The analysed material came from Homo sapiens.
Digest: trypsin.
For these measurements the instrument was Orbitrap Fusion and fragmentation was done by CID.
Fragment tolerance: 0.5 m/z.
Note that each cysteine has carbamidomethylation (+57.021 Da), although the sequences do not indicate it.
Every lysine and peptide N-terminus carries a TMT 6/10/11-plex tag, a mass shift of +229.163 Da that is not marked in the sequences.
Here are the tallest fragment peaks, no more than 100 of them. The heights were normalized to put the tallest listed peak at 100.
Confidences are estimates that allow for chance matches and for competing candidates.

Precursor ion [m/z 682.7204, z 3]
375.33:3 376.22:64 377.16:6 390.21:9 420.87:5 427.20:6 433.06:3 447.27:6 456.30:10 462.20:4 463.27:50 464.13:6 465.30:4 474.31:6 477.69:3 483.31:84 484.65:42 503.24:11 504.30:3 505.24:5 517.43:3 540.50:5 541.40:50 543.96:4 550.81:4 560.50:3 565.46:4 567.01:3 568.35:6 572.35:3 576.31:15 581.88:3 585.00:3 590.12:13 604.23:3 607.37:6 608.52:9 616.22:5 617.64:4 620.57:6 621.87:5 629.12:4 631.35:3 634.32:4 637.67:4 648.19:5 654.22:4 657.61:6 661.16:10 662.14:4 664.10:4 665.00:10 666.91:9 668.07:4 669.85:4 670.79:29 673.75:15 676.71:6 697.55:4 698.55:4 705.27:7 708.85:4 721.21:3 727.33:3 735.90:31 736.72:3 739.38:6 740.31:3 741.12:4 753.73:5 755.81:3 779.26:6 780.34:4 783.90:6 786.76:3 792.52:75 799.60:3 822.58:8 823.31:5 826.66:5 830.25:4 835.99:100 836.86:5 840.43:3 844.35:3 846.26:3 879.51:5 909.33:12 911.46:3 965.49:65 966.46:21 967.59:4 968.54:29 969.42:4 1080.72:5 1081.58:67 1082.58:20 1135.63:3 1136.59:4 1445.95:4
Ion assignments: y1 at 376.22, y2 at 463.27, y3 at 576.31, y4 at 739.38, y6 at 965.49, y8 at 1135.63, y8++ at 568.35, b3 at 483.31, b5 at 727.33, b6 at 840.43, b7 at 911.46, b7++ at 456.30, b8 at 968.54, b8++ at 484.65, b9 at 1081.58, b9++ at 541.40, b10++ at 590.12, b12++ at 735.90, b13++ at 792.52, b14++ at 835.99, y1 isotope at 377.16, y2 isotope at 464.13, y4 isotope at 740.31, y6 isotope at 966.46, b8 isotope at 969.42, b9 isotope at 1082.58
Possible sequences:
- GVPEDLAGLPEYLSK (confidence 0.99)
Modifications: only the fixed ones; Chemical formula: C88[13C]8H154N18[15N]2O28; Calculated mass: 2045.1451 Da; Share of listed intensity explained: 67%; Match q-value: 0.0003; From protein: Transient receptor potential cation channel subfamily V member 2 (TRPV2, Q9Y5S1); Location: 86-100; Protein's organism: Homo sapiens; Residues the ladder does not order: G1-P3, E4-D5